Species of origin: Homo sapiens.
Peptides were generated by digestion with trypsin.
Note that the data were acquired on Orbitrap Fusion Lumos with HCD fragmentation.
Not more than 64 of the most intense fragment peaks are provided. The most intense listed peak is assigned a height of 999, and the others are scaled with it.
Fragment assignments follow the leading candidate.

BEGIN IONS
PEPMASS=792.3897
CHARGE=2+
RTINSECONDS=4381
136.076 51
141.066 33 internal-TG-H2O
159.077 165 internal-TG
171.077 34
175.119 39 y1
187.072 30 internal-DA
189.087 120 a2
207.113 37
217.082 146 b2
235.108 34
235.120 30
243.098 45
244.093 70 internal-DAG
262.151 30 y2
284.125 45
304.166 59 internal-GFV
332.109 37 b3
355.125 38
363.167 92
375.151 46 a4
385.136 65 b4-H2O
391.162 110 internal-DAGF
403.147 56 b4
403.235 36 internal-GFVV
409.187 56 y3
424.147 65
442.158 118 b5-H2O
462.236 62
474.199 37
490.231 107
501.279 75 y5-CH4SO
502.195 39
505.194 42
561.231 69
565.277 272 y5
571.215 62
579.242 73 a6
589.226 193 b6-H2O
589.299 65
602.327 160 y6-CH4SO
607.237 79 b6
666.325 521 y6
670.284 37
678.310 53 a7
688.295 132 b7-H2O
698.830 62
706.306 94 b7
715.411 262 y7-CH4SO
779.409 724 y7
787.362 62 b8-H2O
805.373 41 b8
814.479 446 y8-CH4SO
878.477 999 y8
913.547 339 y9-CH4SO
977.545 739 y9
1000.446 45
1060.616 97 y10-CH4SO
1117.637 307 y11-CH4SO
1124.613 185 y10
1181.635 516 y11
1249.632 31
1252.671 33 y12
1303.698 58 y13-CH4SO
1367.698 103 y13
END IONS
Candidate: SEDAGFVVITGVM[+15.9949]SR (0.99)
Monoisotopic mass: 1582.7661 Da
Intensity explained: 87%
Source protein: Fibroblast growth factor 23 (FGF23, Q9GZV9)
Species: Homo sapiens
Precursor neutral mass: 1582.765 Da
Residues whose order the peaks leave open: S1-E2, G11-V12